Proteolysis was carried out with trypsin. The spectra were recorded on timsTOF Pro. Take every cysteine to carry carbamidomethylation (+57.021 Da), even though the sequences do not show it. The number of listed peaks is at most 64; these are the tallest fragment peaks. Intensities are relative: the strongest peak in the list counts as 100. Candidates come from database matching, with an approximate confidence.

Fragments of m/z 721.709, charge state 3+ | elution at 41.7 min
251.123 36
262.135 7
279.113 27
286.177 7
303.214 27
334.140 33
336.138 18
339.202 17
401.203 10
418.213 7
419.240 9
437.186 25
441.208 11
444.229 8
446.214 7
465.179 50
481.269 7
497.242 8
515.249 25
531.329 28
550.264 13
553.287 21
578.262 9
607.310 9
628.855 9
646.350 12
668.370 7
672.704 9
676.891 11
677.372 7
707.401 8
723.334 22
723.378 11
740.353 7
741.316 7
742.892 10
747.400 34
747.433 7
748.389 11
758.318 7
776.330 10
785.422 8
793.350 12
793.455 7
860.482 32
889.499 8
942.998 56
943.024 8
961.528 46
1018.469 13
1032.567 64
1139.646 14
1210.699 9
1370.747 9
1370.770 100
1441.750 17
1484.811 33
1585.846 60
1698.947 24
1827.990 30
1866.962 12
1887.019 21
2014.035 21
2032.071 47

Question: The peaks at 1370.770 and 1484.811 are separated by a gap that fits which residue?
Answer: They sit 114.041 apart, and that matches asparagine (N) (residue mass 114.043).

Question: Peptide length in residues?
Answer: The peptide is 19 residues long.

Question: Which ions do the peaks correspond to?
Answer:
1370.770 → y(12)
1032.567 → y(9)
1585.846 → y(14)
942.998 → y(17)^2
465.179 → b(4)
2032.071 → y(18)
961.528 → y(8)
251.123 → a(2)
747.400 → y(6)
1484.811 → y(13)
334.140 → FGE internal
860.482 → y(7)
1827.990 → y(16)
531.329 → y(4)
303.214 → y(2)
279.113 → b(2)
437.186 → a(4)
1698.947 → y(15)
2014.035 → y(18)-H2O
336.138 → b(3)
339.202 → PQL internal
1018.469 → b(9)
646.350 → y(5)
1866.962 → y(17)-H2O
793.350 → b(7)
676.891 → y(12)-H2O^2
441.208 → TNPQ internal
776.330 → b(7)-NH3
401.203 → GEIT internal
578.262 → b(5)
628.855 → y(11)-NH3^2
286.177 → LAT internal
481.269 → y(8)^2
677.372 → y(12)-NH3^2

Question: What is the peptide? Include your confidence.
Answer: MFGEITNPQLATITDLDKR
Certainty: 0.99
Close rivals: -

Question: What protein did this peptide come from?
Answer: NADH-quinone oxidoreductase chain M (nuoM, A0A0H3C7Z6), residues 439 to 457.

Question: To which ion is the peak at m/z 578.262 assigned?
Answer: The annotation at m/z 578.262 is b(5), which stands for the first 5 residues (MFGEI), charge 1+.

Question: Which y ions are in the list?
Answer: y2, y4, y5, y6, y7, y8, y9, y12, y13, y14, y15, y16, y17 and y18.

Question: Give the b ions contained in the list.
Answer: b2, b3, b4, b5, b7 and b9.